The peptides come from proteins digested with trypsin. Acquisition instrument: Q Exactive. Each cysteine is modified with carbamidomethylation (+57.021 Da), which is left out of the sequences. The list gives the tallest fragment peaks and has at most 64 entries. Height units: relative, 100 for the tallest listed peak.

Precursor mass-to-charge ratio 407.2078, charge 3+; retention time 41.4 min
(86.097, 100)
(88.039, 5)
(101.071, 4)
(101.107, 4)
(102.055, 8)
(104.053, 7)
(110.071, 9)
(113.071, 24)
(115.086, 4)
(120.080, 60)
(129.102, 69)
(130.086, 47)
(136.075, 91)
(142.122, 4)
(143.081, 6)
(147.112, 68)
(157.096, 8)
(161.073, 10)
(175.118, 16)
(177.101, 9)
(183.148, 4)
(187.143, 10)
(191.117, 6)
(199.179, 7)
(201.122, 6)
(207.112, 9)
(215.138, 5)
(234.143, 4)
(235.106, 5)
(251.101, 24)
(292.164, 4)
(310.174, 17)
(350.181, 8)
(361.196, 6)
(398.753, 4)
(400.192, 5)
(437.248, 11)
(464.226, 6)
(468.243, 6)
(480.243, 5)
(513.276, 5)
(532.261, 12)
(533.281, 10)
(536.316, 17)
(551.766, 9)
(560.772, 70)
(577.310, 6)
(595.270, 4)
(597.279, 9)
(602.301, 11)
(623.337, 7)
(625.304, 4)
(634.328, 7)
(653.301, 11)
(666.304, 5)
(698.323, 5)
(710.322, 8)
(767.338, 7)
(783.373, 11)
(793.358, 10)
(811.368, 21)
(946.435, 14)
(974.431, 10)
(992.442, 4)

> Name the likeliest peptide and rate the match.
VGFRYEGTYK (confident)

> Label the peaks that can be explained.
imm. K = 101.107, imm. E = 102.055, imm. F = 120.080, a2+ = 129.102, y1-NH3+ = 130.086, imm. Y = 136.075, y1+ = 147.112, b2+ = 157.096, y2-H2O+ = 292.164, y2+ = 310.174, internal-GFR = 361.196, y4+ = 468.243, y8++ = 532.261, y9-H2O++ = 551.766, y9++ = 560.772, y5+ = 597.279

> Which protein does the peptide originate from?
Glucose-6-phosphate 1-dehydrogenase (G6PD, A0A671W2T6), residues 526 to 535.